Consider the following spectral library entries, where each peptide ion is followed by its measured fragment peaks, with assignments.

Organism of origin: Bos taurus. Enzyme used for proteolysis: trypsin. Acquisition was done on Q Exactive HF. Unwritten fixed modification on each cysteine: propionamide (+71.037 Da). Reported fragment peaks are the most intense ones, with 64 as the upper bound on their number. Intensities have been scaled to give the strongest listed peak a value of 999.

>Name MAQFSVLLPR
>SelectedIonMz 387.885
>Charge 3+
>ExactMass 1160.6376
- (84.045, 77) <immonium Q-NH3>
- (84.081, 70)
- (86.091, 83)
- (86.097, 999) <immonium L/I>
- (89.060, 78)
- (101.071, 143) <immonium Q>
- (102.055, 53)
- (104.053, 166) <immonium M>
- (114.154, 45)
- (120.080, 176) <immonium F>
- (129.054, 81)
- (129.102, 61)
- (133.085, 90)
- (142.310, 48)
- (144.102, 69)
- (147.112, 76)
- (171.112, 58)
- (175.118, 265) <y1>
- (199.180, 92)
- (205.083, 59)
- (212.986, 45)
- (255.144, 129) <y2-NH3>
- (272.172, 462) <y2>
- (303.562, 89)
- (331.141, 112) <b3>
- (352.191, 60)
- (376.195, 52)
- (381.506, 89)
- (385.254, 320) <y3>
- (401.391, 54)
- (478.210, 60) <b4>
- (498.339, 552) <y4>
- (547.224, 66) <b5-H2O>
- (573.394, 83)
- (597.400, 81) <y5>
- (647.840, 51)
Confidence: secure, 99%

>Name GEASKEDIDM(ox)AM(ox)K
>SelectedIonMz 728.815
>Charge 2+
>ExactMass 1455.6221
- (109.850, 68)
- (129.103, 355) <y1-H2O>
- (147.114, 117) <y1>
- (187.071, 260) <b2>
- (212.956, 181)
- (212.980, 192)
- (216.133, 171)
- (230.151, 105) <y2-CH4SO>
- (258.109, 110) <b3>
- (281.343, 88)
- (294.149, 308) <y2>
- (333.545, 87)
- (345.140, 88) <b4>
- (448.222, 142) <y4-CH4SO>
- (458.130, 83)
- (512.220, 120) <y4>
- (568.268, 113)
- (579.834, 102)
- (603.786, 173) <y11-CH4SO(2+)>
- (627.247, 93) <y5>
- (628.277, 86)
- (635.787, 127) <y11(2+)>
- (664.366, 999)
- (664.823, 275)
- (696.821, 958) <prec-CH4SO(2+)>
- (791.355, 103)
- (855.357, 101) <y7>
- (920.405, 98) <y8-CH4SO>
- (984.404, 145) <y8>
Confidence: secure, 99%

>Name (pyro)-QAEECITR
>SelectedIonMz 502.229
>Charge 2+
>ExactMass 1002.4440
- (69.924, 110)
- (70.066, 416)
- (72.081, 406)
- (84.045, 327) <a1>
- (84.081, 387)
- (86.097, 889) <immonium L/I>
- (86.882, 96)
- (87.055, 116)
- (88.039, 124)
- (102.055, 673) <immonium E>
- (104.053, 171)
- (110.072, 134)
- (115.087, 106)
- (119.365, 87)
- (129.066, 176)
- (129.102, 392)
- (130.050, 129)
- (130.086, 147)
- (132.902, 115)
- (136.075, 999)
- (147.058, 210)
- (147.112, 288)
- (152.071, 107)
- (155.081, 366) <a2>
- (169.097, 221)
- (175.119, 639) <y1>
- (183.076, 363) <b2>
- (187.108, 163)
- (207.113, 144)
- (212.974, 467)
- (241.082, 429)
- (244.131, 143)
- (248.160, 133)
- (249.159, 115)
- (259.092, 207)
- (265.154, 137)
- (268.297, 117)
- (276.167, 955) <y2>
- (312.118, 173) <b3>
- (389.251, 644) <y3>
- (416.260, 102)
- (510.187, 130)
- (563.293, 633) <y4>
- (625.779, 115)
- (670.304, 368)
- (674.327, 130) <y5-H2O>
- (675.312, 132) <y5-NH3>
- (692.343, 177) <y5>
Confidence: secure, 99%

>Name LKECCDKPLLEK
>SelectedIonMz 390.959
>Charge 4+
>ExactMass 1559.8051
- (110.072, 55)
- (115.087, 46)
- (120.081, 54)
- (129.066, 50)
- (129.102, 999) <y1-H2O>
- (130.032, 39)
- (130.086, 287) <y1-NH3>
- (136.076, 59)
- (146.060, 34)
- (147.059, 54)
- (147.113, 518) <y1>
- (149.023, 140)
- (175.119, 176)
- (183.149, 97)
- (185.165, 487)
- (204.134, 176)
- (211.144, 90)
- (213.160, 156)
- (215.139, 35)
- (226.119, 62)
- (240.134, 131)
- (242.150, 37)
- (242.186, 51) <b2>
- (244.132, 34)
- (244.166, 72)
- (255.145, 39)
- (258.144, 195) <y2-H2O>
- (272.172, 312)
- (275.672, 46)
- (276.155, 132) <y2>
- (300.191, 116) <y5(2+)>
- (301.129, 133)
- (324.229, 42) <int. PLL>
- (341.218, 720)
- (371.230, 35) <b3>
- (373.186, 109)
- (385.256, 118)
- (389.239, 160) <y3>
- (400.199, 57)
- (440.288, 109)
- (453.273, 41) <int. PLLE>
- (453.894, 44)
- (471.570, 35)
- (477.244, 39)
- (477.572, 209)
- (483.247, 221) <y11(3+)>
- (496.286, 47)
- (502.323, 54) <y4>
- (508.776, 51) <y8(2+)>
- (516.254, 99)
- (528.257, 58)
- (530.251, 51) <b8(2+)>
- (550.335, 47)
- (551.322, 144)
- (568.344, 222)
- (572.797, 47)
- (586.796, 42) <b9(2+)>
- (595.799, 36) <y9(2+)>
- (599.375, 265) <y5>
- (651.317, 64) <y10-H2O(2+)>
- (660.320, 65) <y10(2+)>
- (681.429, 80)
- (721.257, 81)
- (849.358, 40)
Confidence: secure, 99%

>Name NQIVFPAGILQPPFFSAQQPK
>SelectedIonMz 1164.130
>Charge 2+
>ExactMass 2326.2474
- (213.160, 20) <int. IV>
- (226.082, 76) <b2-NH3>
- (226.118, 32) <int. QP>
- (242.150, 29) <int. QI>
- (243.108, 605) <b2>
- (244.165, 67) <y2>
- (311.207, 60)
- (328.198, 39) <a3>
- (339.164, 53) <b3-NH3>
- (339.202, 76) <int. LQP>
- (356.192, 653) <b3>
- (390.175, 40)
- (427.267, 25) <a4>
- (438.233, 62) <b4-NH3>
- (450.234, 23)
- (452.286, 65) <int. ILQP>
- (455.260, 315) <b4>
- (458.240, 34)
- (469.315, 32)
- (486.279, 28)
- (489.245, 74) <int. PPFF>
- (503.261, 41)
- (557.307, 42)
- (568.273, 40)
- (571.315, 26) <y5>
- (574.332, 27) <a5>
- (580.344, 121) <int. PAGILQ>
- (581.355, 28)
- (585.308, 41)
- (599.355, 31)
- (600.269, 25)
- (602.327, 77) <b5>
- (658.349, 58) <y6>
- (727.410, 70)
- (775.374, 55)
- (792.400, 26)
- (805.417, 40) <y7>
- (863.470, 23) <y16(2+)>
- (903.432, 162)
- (937.004, 31) <y17(2+)>
- (940.521, 44) <b9>
- (1049.535, 57) <y9>
- (1053.598, 21) <b10>
- (1068.587, 21)
- (1128.586, 26) <y10-H2O>
- (1129.568, 51) <y10-NH3>
- (1130.558, 23)
- (1146.592, 999) <y10>
- (1181.664, 25) <b11>
- (1256.640, 22) <y11-H2O>
- (1257.627, 111) <y11-NH3>
- (1274.653, 68) <y11>
- (1387.732, 138) <y12>
- (1482.769, 30)
- (1500.791, 31)
- (1557.837, 83) <y14>
- (1628.883, 23) <y15>
- (1629.874, 36) <y15+i>
- (1708.905, 31) <y16-NH3>
- (1725.930, 392) <y16>
- (1873.013, 110)
- (1873.994, 119)
- (1874.968, 47)
- (1972.084, 34)
Confidence: secure, 99%